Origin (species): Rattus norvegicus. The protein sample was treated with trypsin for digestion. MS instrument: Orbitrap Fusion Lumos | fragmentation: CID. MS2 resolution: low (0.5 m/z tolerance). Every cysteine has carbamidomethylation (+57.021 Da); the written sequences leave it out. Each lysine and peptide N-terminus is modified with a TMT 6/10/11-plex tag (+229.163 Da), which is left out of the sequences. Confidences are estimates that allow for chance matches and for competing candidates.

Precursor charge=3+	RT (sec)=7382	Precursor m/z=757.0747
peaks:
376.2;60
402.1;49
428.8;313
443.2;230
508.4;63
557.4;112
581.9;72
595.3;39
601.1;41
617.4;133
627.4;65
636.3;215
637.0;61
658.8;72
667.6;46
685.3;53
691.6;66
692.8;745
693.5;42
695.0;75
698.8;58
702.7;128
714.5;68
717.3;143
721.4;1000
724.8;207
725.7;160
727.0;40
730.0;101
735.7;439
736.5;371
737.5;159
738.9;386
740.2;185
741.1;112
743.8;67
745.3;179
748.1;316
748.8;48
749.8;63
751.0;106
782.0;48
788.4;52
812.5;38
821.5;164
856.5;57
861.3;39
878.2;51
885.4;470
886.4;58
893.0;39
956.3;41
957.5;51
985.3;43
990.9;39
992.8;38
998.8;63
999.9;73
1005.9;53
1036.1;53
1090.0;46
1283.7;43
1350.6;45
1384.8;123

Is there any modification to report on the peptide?
Yes; oxidation on M14.

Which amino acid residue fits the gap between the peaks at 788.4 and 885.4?
The match is proline (P): gap 97.0, residue mass 97.1.

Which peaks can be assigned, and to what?
717.3 y6
788.4 y7
885.4 y8
443.2 y8++
856.5 b5
428.8 b5++
557.4 b7++
636.3 b9++
1384.8 b10
692.8 b10++
812.5 b13++
595.3 b3-NH3
751.0 prec-H2O+++
886.4 y8 13C

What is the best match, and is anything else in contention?
RILEDQESALPAAM[+15.9949]VQPR [very strong, 99%]

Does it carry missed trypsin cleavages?
1 altogether: after R1.